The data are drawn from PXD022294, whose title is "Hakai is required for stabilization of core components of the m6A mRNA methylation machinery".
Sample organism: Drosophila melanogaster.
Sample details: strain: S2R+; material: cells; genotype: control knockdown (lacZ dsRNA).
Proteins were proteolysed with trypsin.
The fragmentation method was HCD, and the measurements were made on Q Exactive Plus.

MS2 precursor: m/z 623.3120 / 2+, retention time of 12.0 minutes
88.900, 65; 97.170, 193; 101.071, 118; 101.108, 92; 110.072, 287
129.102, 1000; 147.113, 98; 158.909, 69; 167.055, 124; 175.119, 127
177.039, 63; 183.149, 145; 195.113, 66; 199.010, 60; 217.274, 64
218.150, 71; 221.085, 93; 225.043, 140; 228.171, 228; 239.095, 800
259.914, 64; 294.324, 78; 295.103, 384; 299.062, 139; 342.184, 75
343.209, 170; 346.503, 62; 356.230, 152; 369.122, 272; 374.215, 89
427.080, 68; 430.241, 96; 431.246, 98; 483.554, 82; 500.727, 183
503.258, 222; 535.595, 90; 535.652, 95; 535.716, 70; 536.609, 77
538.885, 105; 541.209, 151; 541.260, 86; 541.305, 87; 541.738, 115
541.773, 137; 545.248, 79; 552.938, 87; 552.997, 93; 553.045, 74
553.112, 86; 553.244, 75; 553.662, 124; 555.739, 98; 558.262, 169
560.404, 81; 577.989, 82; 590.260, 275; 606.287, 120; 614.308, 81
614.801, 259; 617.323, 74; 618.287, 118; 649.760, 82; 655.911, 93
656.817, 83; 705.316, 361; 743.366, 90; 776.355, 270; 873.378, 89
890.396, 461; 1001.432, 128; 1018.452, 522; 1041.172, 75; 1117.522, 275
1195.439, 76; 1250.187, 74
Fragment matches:
- y1, 175.12
- y3, 374.22
- y4, 503.26
- y5, 618.29
- y6, 705.32
- y7, 776.36
- y8, 890.40
- y9, 1018.45
- y10, 1117.52
- b2, 228.17
- b3, 356.23
- b5, 541.31
- b7, 743.37
- y8-NH3, 873.38
- y9-NH3, 1001.43
- y9-H2O 2+, 500.73
- a1, 101.11
- precursor-H2O 2+, 614.31
- precursor-NH3 2+, 614.80
- imm(Q), 101.07
Best match: KVQNASDEAQR (prob. 0.99)
Modified residues: none
Elemental formula: C49H84N18O20
Theoretical neutral mass: 1244.6109 Da
Precursor error: -1.2 ppm
Matched intensity: 33%
Backbone bonds with an ion: 9 of 10
Source protein: non-specific serine/threonine protein kinase (sti, M9PI41)
Residues: 913-923
Protein's organism: Drosophila melanogaster
Observed mass: 1244.609 Da
Stretches of unproven order: A9-Q10